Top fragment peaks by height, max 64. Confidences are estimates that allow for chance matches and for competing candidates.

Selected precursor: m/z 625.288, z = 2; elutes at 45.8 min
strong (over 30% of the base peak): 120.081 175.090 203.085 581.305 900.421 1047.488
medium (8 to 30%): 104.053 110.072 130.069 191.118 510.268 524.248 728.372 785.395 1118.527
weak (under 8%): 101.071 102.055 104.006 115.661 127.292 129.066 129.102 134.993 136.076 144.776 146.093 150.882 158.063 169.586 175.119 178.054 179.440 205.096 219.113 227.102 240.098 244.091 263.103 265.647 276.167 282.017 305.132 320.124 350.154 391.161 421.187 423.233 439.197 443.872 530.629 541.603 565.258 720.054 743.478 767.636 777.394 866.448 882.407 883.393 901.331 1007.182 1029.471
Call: MAFN[Deamidated]GFASFTR
Estimated probability: 99%
PTMs: deamidation on N4
Theoretical neutral mass: 1248.5597 Da
Share of listed intensity explained: 84%
Protein match: Zinc finger protein 57 (ZNF57, Q68EA5)
Protein positions: 231-241
Organism: Homo sapiens
Measured neutral mass: 1248.561 Da
Annotated peaks: 175.119: y1, 276.167: y2, 423.233: y3, 510.268: y4, 581.305: y5, 728.372: y6, 785.395: y7, 900.421: y8, 1047.488: y9, 524.248: y9(2+), 1118.527: y10, 203.085: b2, 350.154: b3, 882.407: y8-18, 883.393: y8-17, 1029.471: y9-18, 175.090: a2, 191.118: internal AF-28, 205.096: internal GF, 219.113: internal AF, 263.103: internal FN[Deamidated], 320.124: internal FN[Deamidated]G, 391.161: internal AFN[Deamidated]G, 104.053: imm(M), 120.081: imm(F)

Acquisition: Species sampled: Homo sapiens. The sample: strain: U2OS; material: cells; method: Q Exactive HF; fraction: F5. Enzymatic digestion was performed using trypsin. Fragmentation used: HCD.